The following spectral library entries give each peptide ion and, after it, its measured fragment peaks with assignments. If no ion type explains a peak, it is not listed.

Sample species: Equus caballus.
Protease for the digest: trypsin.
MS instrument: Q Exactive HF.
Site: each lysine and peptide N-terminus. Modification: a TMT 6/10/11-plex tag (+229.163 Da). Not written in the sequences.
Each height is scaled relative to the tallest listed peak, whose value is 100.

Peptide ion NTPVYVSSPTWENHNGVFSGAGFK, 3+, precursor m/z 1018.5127
110.072 88 [imm H], 136.076 19 [imm Y], 159.092 46 [imm W], 230.170 87 [tag ion], 252.109 31 [internal NH], 344.213 56 [b1], 360.192 12 [internal PVY], 376.275 53 [y1],
417.266 39 [a2], 445.261 82 [b2], 523.344 19 [y2], 580.365 48 [y3], 613.386 18 [a4], 641.381 61 [b4], 651.402 22 [y4], 675.362 16 [y11(2+)],
708.424 51 [y5], 776.450 16 [a5], 795.456 72 [y6], 804.445 73 [b5], 903.513 58 [b6], 942.524 100 [y7], 978.476 10 [b15(2+)], 990.546 40 [b7],
1006.986 12 [b16(2+)], 1012.847 11 [precursor-NH3(3+)], 1041.594 15 [y8], 1059.567 25 [b8-H2O], 1077.578 49 [b8], 1098.614 68 [y9], 1195.633 10 [y10-NH3], 1212.657 58 [y10],
1275.678 22 [b10], 1349.717 16 [y11], 1463.759 10 [y12], 1590.801 13 [b12], 1704.844 16 [b13]
Match confidence: 99%

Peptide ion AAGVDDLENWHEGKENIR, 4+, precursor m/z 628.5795
110.072 34 [imm H], 159.092 36 [imm W], 175.119 21 [y1], 230.170 33 [tag ion], 231.061 9 [internal DD], 301.207 10 [b1], 372.245 10 [b2], 402.246 8 [y3],
404.561 12 [y8(3+)], 429.266 40 [b3], 473.288 25 [y6(2+)], 500.339 7 [a4], 528.334 26 [b4], 537.809 40 [y7(2+)], 597.826 6 [y8-NH3(2+)], 606.338 65 [y8(2+)],
643.361 25 [b5], 699.378 21 [y9(2+)], 747.887 6 [y10-NH3(2+)], 756.399 26 [y10(2+)], 758.388 100 [b6], 811.915 6 [y11-H2O(2+)], 812.412 10 [y11-H2O(2+) M+1], 820.921 16 [y11(2+)],
871.472 15 [b7], 945.568 8 [y6], 1000.514 11 [b8], 1074.610 6 [y7], 1114.558 13 [b9]
Match confidence: 99%

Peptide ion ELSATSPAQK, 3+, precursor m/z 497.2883
141.102 41 [internal PA-CO], 169.097 28 [internal PA], 230.170 92 [tag ion], 331.218 14 [a1], 336.715 27 [y4(2+)], 359.212 47 [b1], 376.275 100 [y1], 444.302 10 [a2],
472.297 42 [b2], 487.307 33 [y2-NH3], 504.334 100 [y2], 541.318 26 [b3-H2O], 558.347 12 [y3-NH3], 559.328 84 [b3], 575.371 100 [y3], 602.371 17 [a4],
612.355 11 [b4-H2O], 630.366 60 [b4], 672.424 47 [y4], 703.418 12 [a5], 713.403 41 [b5-H2O], 731.414 36 [b5], 790.451 12 [a6], 800.435 24 [b6-H2O],
818.445 17 [b6]
Match confidence: 99%